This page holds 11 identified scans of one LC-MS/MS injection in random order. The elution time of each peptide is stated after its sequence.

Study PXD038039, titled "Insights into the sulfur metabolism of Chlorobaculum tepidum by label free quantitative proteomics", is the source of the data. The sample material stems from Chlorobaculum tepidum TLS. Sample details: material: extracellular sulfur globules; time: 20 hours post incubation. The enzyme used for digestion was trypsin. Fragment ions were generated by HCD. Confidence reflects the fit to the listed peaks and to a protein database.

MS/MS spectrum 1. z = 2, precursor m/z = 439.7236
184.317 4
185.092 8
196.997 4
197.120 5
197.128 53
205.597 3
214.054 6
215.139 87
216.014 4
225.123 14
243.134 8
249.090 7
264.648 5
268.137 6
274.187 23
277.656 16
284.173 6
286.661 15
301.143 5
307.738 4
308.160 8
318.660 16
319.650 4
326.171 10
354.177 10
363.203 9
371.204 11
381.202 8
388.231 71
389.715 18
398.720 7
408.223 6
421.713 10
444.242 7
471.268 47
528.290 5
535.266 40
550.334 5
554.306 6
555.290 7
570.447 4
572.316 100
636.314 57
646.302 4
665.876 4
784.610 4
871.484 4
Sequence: ELTM[Oxidation]NVR [near certain]
Peak labels: a2+ at 215.139; b2-H2O+ at 225.123; b2+ at 243.134; internal TM[Oxidation] at 249.090; y4++ at 268.137; y2+ at 274.187; y5-CH4SO++ at 286.661; y5++ at 318.660; b3-H2O+ at 326.171; y3-NH3+ at 371.204; y3+ at 388.231; y4-CH4SO+ at 471.268; y4+ at 535.266; y5-CH4SO+ at 572.316; y5+ at 636.314
Retention time: 24.9 min

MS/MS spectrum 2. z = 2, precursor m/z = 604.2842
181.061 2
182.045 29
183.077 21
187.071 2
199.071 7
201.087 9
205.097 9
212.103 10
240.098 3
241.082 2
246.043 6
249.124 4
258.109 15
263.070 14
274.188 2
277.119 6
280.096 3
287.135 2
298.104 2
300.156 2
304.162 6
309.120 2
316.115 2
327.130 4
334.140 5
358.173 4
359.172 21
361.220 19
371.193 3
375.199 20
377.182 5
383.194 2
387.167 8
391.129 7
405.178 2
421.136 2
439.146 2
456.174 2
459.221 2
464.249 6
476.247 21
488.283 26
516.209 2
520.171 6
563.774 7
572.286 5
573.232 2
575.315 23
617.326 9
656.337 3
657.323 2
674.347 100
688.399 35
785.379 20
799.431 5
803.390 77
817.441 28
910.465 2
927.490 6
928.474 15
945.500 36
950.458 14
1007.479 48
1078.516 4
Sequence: EAGFEGEIAER [near certain]
Peak labels: b2-H2O+ at 183.077; internal EG at 187.071; b2+ at 201.087; internal GF at 205.097; b3-H2O+ at 240.098; internal FE-CO at 249.124; b3+ at 258.109; internal FE at 277.119; y2-NH3+ at 287.135; internal EGE-H2O at 298.104; internal GEI at 300.156; y2+ at 304.162; internal EGE at 316.115; internal GFE at 334.140; y3-NH3+ at 358.173; internal GEIA at 371.193; y3+ at 375.199; a4+ at 377.182; b4-H2O+ at 387.167; b4+ at 405.178; y4+ at 488.283; b5-H2O+ at 516.209; b6-H2O+ at 573.232; y5+ at 617.326; y6-H2O+ at 656.337; y6-NH3+ at 657.323; y6+ at 674.347; y7-H2O+ at 785.379; y7+ at 803.390; y8+ at 950.458; y9+ at 1007.479; y10+ at 1078.516
Retention time: 32.5 min

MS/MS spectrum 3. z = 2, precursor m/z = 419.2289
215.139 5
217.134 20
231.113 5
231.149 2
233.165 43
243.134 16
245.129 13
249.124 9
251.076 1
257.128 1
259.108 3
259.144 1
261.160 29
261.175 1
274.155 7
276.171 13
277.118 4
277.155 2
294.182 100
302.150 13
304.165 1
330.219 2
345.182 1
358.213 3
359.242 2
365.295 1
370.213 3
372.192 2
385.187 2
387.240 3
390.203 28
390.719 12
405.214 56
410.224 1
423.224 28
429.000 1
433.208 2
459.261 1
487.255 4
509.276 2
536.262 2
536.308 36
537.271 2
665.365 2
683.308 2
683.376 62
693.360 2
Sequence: GPFIEFK [near certain]
Peak labels: internal IE-CO at 215.139; internal PF-CO at 217.134; internal FI-CO at 233.165; internal IE at 243.134; internal PF at 245.129; internal EF-CO at 249.124; internal EF-H2O at 259.108; internal FI at 261.160; a3+ at 274.155; y2-H2O+ at 276.171; internal EF at 277.118; y2-NH3+ at 277.155; y2+ at 294.182; b3+ at 302.150; internal PFI at 358.213; internal FIE-H2O at 372.192; internal FIE at 390.203; y6++ at 390.719; y3-H2O+ at 405.214; p-H2O++ at 410.224; y3+ at 423.224; internal PFIE at 487.255; y4+ at 536.308; internal FIEF at 537.271; y5-H2O+ at 665.365; y5+ at 683.376
Retention time: 40.3 min

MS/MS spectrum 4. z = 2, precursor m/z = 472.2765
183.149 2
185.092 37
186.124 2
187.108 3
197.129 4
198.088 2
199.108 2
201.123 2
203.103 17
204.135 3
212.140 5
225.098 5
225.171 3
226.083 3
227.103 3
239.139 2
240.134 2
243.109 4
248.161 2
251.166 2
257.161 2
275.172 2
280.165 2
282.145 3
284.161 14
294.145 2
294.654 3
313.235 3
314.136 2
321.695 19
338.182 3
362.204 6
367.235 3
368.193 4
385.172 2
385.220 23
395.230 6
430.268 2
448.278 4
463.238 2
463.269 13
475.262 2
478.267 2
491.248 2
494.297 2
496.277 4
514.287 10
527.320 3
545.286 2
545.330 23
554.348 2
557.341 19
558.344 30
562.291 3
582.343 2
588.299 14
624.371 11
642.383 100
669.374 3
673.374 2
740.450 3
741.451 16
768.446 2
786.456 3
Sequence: TTVPPSLTK [near certain]
Peak labels: b2-H2O+ at 185.092; internal VP at 197.129; internal TV at 201.123; b2+ at 203.103; y2+ at 248.161; internal PPS at 282.145; b3-H2O+ at 284.161; y6++ at 321.695; internal TVPP at 395.230; y4-H2O+ at 430.268; y4+ at 448.278; p-H2O++ at 463.269; b5-H2O+ at 478.267; b5+ at 496.277; y5-H2O+ at 527.320; y5+ at 545.330; y6-H2O+ at 624.371; y6+ at 642.383; y7+ at 741.451
Retention time: 30.1 min

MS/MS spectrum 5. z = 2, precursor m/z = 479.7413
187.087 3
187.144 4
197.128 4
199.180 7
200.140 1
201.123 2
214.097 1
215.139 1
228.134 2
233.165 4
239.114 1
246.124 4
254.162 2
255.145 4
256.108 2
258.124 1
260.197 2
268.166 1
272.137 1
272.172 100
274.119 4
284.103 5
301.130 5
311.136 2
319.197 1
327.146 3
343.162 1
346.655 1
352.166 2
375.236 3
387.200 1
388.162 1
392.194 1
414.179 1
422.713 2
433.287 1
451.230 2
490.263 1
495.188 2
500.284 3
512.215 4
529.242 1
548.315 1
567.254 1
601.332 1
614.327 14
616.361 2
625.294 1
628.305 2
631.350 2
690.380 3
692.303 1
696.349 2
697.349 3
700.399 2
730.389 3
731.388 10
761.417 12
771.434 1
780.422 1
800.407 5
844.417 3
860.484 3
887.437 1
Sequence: ASWNLDPR [near certain]
Peak labels: internal NL-CO at 200.140; internal NL at 228.134; internal SW-CO at 246.124; y2-H2O+ at 254.162; y2-NH3+ at 255.145; internal SW-H2O at 256.108; y2+ at 272.172; internal SW at 274.119; internal WN at 301.130; b3-H2O+ at 327.146; internal NLD at 343.162; y3+ at 387.200; internal SWN at 388.162; y6-NH3++ at 392.194; y4+ at 500.284; internal WNLD at 529.242; y5+ at 614.327; y6+ at 800.407; y7+ at 887.437
Retention time: 35.0 min

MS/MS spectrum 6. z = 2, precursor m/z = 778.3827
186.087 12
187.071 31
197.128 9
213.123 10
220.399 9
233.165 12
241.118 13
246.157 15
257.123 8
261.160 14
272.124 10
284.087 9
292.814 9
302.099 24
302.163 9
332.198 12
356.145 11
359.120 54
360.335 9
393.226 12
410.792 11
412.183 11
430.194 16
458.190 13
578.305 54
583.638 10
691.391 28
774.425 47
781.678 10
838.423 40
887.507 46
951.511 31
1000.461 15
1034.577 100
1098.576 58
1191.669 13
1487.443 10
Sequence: DADGVFLM[Oxidation]LGQFAR [near certain]
Peak labels: internal GQ at 186.087; b2+ at 187.071; internal FL-CO at 233.165; y2+ at 246.157; internal FL at 261.160; internal DGV at 272.124; b3-H2O+ at 284.087; b3+ at 302.099; b4+ at 359.120; y3+ at 393.226; a5+ at 430.194; b5+ at 458.190; y5+ at 578.305; y6+ at 691.391; y7-CH4SO+ at 774.425; y7+ at 838.423; y8-CH4SO+ at 887.507; y8+ at 951.511; y9-CH4SO+ at 1034.577; y9+ at 1098.576
Retention time: 49.8 min

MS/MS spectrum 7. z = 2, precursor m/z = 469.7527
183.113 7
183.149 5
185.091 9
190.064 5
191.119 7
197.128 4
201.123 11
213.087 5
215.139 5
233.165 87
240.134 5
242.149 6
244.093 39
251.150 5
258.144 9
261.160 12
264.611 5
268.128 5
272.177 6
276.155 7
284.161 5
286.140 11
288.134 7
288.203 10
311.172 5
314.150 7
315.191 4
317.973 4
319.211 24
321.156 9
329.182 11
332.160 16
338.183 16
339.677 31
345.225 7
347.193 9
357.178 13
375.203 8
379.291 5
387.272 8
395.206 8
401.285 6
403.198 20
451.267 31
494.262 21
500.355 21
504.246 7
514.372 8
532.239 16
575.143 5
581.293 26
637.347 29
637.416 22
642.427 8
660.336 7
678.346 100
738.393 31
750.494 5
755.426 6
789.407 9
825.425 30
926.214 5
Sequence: FLPSFAEK [near certain]
Peak labels: a2+ at 233.165; y2-H2O+ at 258.144; b2+ at 261.160; y2+ at 276.155; internal PSF-H2O at 314.150; y3-H2O+ at 329.182; internal PSF at 332.160; y6++ at 339.677; y3+ at 347.193; internal PSFA at 403.198; y4+ at 494.262; internal PSFAE at 532.239; y5+ at 581.293; y6-H2O+ at 660.336; y6+ at 678.346
Retention time: 38.2 min

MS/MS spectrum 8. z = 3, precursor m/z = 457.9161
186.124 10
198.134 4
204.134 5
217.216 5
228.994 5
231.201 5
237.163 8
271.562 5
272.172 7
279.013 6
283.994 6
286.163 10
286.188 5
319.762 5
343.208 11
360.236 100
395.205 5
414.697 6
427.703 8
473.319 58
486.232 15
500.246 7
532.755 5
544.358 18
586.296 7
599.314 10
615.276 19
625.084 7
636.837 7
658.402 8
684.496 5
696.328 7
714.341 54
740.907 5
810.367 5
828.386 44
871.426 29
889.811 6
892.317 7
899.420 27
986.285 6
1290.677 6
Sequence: VDRDIDNAIGKR [near certain]
Peak labels: internal GK at 186.124; y4++ at 237.163; y2-NH3+ at 286.188; a3+ at 343.208; y3+ at 360.236; b7++ at 414.697; y4+ at 473.319; b4+ at 486.232; internal DRDI at 500.246; y5+ at 544.358; b5+ at 599.314; y11++ at 636.837; y6+ at 658.402; b6-H2O+ at 696.328; b6+ at 714.341; b7-H2O+ at 810.367; b7+ at 828.386; a8+ at 871.426; b8+ at 899.420
Retention time: 27.3 min

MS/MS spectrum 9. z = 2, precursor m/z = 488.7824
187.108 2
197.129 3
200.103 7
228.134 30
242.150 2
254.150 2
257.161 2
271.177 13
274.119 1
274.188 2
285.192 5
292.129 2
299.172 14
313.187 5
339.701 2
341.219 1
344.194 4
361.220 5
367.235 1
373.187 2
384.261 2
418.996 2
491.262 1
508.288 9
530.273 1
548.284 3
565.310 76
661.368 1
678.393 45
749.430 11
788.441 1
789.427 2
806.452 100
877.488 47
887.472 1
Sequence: VAGAIGFSVR [near certain]
Peak labels: internal SV at 187.108; internal AGA at 200.103; b3+ at 228.134; internal GAI at 242.150; y2-NH3+ at 257.161; a4+ at 271.177; internal GFS-H2O at 274.119; y2+ at 274.188; internal GFS at 292.129; b4+ at 299.172; internal AGAI at 313.187; y6++ at 339.701; y3-NH3+ at 344.194; y3+ at 361.220; y4-NH3+ at 491.262; y4+ at 508.288; y5-NH3+ at 548.284; y5+ at 565.310; y6-NH3+ at 661.368; y6+ at 678.393; y7+ at 749.430; y8-H2O+ at 788.441; y8-NH3+ at 789.427; y8+ at 806.452; y9+ at 877.488
Retention time: 37.2 min

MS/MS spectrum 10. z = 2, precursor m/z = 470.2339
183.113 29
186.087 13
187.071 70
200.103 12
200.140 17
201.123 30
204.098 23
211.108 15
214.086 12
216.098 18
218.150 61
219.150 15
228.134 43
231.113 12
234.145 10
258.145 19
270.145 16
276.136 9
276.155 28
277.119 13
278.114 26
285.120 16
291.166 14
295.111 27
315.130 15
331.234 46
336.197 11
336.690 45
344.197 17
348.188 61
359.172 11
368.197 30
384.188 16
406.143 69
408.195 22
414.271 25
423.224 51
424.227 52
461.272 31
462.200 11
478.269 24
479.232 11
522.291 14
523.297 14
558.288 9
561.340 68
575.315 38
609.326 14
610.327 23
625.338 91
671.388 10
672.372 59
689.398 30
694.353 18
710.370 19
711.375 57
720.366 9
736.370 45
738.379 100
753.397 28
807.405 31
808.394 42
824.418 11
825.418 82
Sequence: DAQFM[Oxidation]LAK [near certain]
Peak labels: b2+ at 187.071; y2-H2O+ at 200.140; y2-NH3+ at 201.123; y2+ at 218.150; b3+ at 315.130; y3+ at 331.234; internal FM[Oxidation]L at 408.195; y4-CH4SO+ at 414.271; b4+ at 462.200; y4+ at 478.269; internal FM[Oxidation]LA at 479.232; y5-CH4SO+ at 561.340; y5+ at 625.338; y6-CH4SO+ at 689.398; y6-NH3+ at 736.370; y6+ at 753.397; y7-NH3+ at 807.405
Apparently also in the isolation window: INTSVFEK/2 at m/z 469.25, with b2+ at 228.134; y2+ at 276.155; y3+ at 423.224; y4+ at 522.291; y5+ at 609.326; y6+ at 710.370; y7+ at 824.418
Retention time: 32.7 min

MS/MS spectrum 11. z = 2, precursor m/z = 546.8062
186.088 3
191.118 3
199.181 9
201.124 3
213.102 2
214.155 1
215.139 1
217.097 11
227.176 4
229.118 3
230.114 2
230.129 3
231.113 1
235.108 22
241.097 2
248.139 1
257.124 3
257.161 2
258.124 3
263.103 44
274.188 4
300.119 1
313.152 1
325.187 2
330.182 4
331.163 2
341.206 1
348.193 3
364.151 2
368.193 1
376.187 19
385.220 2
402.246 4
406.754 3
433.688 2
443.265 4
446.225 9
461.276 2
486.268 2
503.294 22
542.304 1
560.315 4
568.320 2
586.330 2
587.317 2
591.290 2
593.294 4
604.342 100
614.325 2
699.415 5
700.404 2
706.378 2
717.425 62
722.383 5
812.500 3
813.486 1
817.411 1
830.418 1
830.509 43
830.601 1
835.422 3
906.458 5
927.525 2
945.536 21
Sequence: FDLLTTQVR [near certain]
Peak labels: internal LL-CO at 199.181; internal DL-CO at 201.124; internal LT at 215.139; internal LL at 227.176; internal DL at 229.118; internal TQ at 230.114; a2+ at 235.108; y2-NH3+ at 257.161; b2+ at 263.103; y2+ at 274.188; internal TTQ-H2O at 313.152; internal TTQ at 331.163; a3+ at 348.193; b3+ at 376.187; y3-NH3+ at 385.220; y3+ at 402.246; y7-H2O++ at 406.754; y4-NH3+ at 486.268; y4+ at 503.294; y5-H2O+ at 586.330; y5-NH3+ at 587.317; y5+ at 604.342; y6-H2O+ at 699.415; y6-NH3+ at 700.404; y6+ at 717.425; y7-H2O+ at 812.500; y7-NH3+ at 813.486; y7+ at 830.509; y8-H2O+ at 927.525; y8+ at 945.536
Apparently also in the isolation window: WAELFPSDK/2 at m/z 546.77, with b2+ at 258.124; y4+ at 446.225; y5+ at 593.294; y6+ at 706.378; y7+ at 835.422; y8+ at 906.458
Retention time: 41.4 min